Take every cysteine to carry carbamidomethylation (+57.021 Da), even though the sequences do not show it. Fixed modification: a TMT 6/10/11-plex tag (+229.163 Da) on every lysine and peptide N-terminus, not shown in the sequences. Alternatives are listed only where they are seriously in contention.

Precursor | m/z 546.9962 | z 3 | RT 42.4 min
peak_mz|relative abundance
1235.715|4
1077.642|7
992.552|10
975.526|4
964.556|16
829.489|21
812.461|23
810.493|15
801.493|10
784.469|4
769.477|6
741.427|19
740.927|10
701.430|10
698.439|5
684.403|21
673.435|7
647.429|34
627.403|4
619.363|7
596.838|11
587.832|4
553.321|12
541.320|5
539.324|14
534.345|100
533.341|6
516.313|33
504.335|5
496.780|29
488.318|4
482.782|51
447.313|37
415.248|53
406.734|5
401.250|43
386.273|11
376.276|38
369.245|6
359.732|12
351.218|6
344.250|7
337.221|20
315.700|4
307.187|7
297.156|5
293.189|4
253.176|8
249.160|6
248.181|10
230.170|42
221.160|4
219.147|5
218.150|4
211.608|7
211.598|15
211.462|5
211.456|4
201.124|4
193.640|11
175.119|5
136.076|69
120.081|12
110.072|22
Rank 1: RFPAQYLSAK
How sure: firm
Mods: only the fixed ones
Chemical formula: C71[13C]8H125N17[15N]2O18
Explained intensity: 67%
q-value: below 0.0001
Neutral mass: 1637.967 Da
Matched peaks: y3 = 534.35; imm(Y) = 136.08; b5(2+) = 415.25; cleaved tag = 230.17; y1 = 376.28; y2 = 447.31; y4 = 647.43; b2-NH3 = 516.31; b6(2+) = 496.78; b5-NH3 = 812.46; b5 = 829.49; b4-NH3 = 684.40; a6 = 964.56; y5 = 810.49; imm(F) = 120.08; b7(2+) = 553.32; b1(2+) = 193.64; b1 = 386.27; b8(2+) = 596.84; b4 = 701.43; b6 = 992.55; a5 = 801.49; a4 = 673.44; b3-NH3(2+) = 307.19; b2 = 533.34; b4(2+) = 351.22; int PAQ = 297.16; precursor-NH3(3+) = 541.32; b5-NH3(2+) = 406.73; b8-H2O(2+) = 587.83; b6-NH3 = 975.53; b3(2+) = 315.70; int LS = 201.12

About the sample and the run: The biological source of the sample is Synechococcus elongatus PCC 7942 = FACHB-805. Sample conditions: strain: PCC 7942. Protein digestion was performed with trypsin. The mass spectrometer was Q Exactive HF.